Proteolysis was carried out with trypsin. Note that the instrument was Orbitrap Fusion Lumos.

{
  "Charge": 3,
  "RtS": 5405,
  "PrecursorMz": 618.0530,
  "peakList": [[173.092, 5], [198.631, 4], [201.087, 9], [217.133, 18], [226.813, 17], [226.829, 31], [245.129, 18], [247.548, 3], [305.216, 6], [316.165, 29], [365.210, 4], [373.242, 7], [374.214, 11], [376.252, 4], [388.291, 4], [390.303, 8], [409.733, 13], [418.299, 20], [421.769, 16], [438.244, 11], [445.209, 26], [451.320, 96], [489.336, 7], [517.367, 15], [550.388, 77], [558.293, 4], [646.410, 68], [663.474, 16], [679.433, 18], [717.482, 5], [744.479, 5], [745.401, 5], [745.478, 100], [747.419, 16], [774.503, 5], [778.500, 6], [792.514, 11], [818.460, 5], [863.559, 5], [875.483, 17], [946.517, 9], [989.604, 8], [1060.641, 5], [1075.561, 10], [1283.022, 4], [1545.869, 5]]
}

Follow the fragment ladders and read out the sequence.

The precursor at m/z 618.0530 with charge 3+ has a neutral mass of 1851.137 Da.

y ladder, read from the C-terminal end, beginning with water plus a proton (19.018):
y1 451.320: +432.302 = K(+304.21)
y2 550.388: +99.068 = V
y3 663.474: +113.086 = L/I
y4 792.514: +129.040 = E
y5 863.559: +71.045 = A
Mass difference, last y ion to MH+: 988.59 = a stretch that the mass alone does not identify

Stepping through the b ions from the N-terminus, beginning from a proton (1.007):
b1 418.299: +417.292 = L/I with the terminal +304.21
b2 517.367: +99.068 = V
b3 646.410: +129.043 = perhaps E
b4 745.478: +99.068 = V
b6 989.604: +244.126 = tentatively F + P, or L/I + M, order unknown
b7 1060.641: +71.037 = A

Result: (+304.21)-LV[129.043]V[244.126]AELVK(+304.21), incomplete where a mass is shown. Each L may be isoleucine.

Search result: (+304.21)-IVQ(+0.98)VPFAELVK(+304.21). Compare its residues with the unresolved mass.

129.043 Da is Q(+0.98), whose residues add up to 129.043.
244.126 Da is PF, whose residues add up to 244.121.
Whole peptide: calculated 1851.137 Da, measured 1851.137.

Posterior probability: 99%
Peak identities: b4 = 745.478; y1 = 451.320; y2 = 550.388; b3 = 646.410; PFA internal = 316.165; PFAE internal = 445.209; b1 = 418.299; PF-CO internal = 217.133; PF internal = 245.129; y3 = 663.474; b2 = 517.367; y4 = 792.514; AE internal = 201.087; a1 = 390.303; b6 = 989.604; intact tag = 305.216; y5 = 863.559; AE-CO internal = 173.092; b7 = 1060.641; y4-H2O = 774.503; a4 = 717.482; PFAEL internal = 558.293